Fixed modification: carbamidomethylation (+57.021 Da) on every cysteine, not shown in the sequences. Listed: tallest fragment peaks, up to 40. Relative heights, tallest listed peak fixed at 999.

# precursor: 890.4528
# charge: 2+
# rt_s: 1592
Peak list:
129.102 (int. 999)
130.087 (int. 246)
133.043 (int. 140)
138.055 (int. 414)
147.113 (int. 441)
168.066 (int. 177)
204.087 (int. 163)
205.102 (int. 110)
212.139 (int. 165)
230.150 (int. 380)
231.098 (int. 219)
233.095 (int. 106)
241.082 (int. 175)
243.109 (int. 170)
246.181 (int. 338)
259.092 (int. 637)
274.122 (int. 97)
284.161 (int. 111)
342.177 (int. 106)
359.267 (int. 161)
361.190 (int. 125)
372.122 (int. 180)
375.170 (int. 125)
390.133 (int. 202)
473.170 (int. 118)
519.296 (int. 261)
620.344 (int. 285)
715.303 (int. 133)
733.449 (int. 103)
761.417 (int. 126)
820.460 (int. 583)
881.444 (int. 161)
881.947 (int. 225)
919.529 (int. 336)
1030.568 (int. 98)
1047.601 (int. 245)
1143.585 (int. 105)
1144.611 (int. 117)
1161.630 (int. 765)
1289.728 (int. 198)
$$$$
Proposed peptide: EEMTKNQVSLTCLVK
Match probability: 99%
Not ruled out: none close
Formula: C74H130N20O26S2
Calculated monoisotopic mass: 1778.8907 Da
Mass error: +0.2 ppm
Share of listed intensity explained: 87%
Backbone bonds with an ion: 11 of 14
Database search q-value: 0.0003
Neutral mass: 1778.891 Da
Stretches of unproven order: N6-Q7, S9-L10
Peak labels: y1 147.113, y2 246.181, y3 359.267, y4 519.296, y5 620.344, y7 820.460, y8 919.529, y10 1161.630, y11 1289.728, y13^2 761.417, b2 259.092, b3 390.133, y1-18 129.102, y1-17 130.087, y9-17 1030.568, y10-17 1144.611, b2-18 241.082, b3-18 372.122, b4-18 473.170, b6-18 715.303, a2 231.098, precursor-18^2 881.444, precursor-17^2 881.947, internal-MT-28 205.102, internal-TK-18 212.139, internal-TK 230.150, internal-MT 233.095, internal-NQ 243.109, internal-CL 274.122, internal-NQV 342.177, internal-MTK 361.190, internal-LTC 375.170, imm C(cam) 133.043

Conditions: The sample originates from Homo sapiens. Recorded for this sample: material: cord blood serum; clinical group: HLA-conferred type 1 diabetes risk; time: birth. The protease used was trypsin. Which instrument and fragmentation? Q Exactive HF and HCD.